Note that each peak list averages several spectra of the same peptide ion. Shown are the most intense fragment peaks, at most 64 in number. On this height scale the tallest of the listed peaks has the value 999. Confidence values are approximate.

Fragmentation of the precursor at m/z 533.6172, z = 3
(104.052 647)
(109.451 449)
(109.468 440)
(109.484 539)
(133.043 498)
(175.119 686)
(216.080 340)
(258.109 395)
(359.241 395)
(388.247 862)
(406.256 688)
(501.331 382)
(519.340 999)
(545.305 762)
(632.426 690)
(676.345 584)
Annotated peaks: y_1+ +R = 175.119; y_3+ +AL = 359.241; y_5+ +GE = 545.305; y_6+ +M = 676.345; b_1+ +[iTRAQ8plex]-T = 406.256; b_2+ +L = 519.340; b_3+ +L = 632.426; b_2-H2O+ = 501.331; int(GEA) = 258.109; immonium M = 104.052; immonium C(cam) = 133.043
Best hit: [iTRAQ8plex]-TLLMC[Carbamidomethyl]MGEALR (99%)
Mods: an iTRAQ 8-plex tag on the N-terminus and carbamidomethylation on C5
Chemical formula: C60[13C]7H119N18[15N]O19S3
Monoisotopic mass: 1597.8297 Da
Bond coverage: 7 of 10
From protein: Sedoheptulose-1,7-bisphosphatase, chloroplastic (At3g55800, P46283)
Order not shown by the fragments: M4-C5, G7-E8, A9-L10

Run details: The sample is from Arabidopsis thaliana. Fragmentation mode: HCD.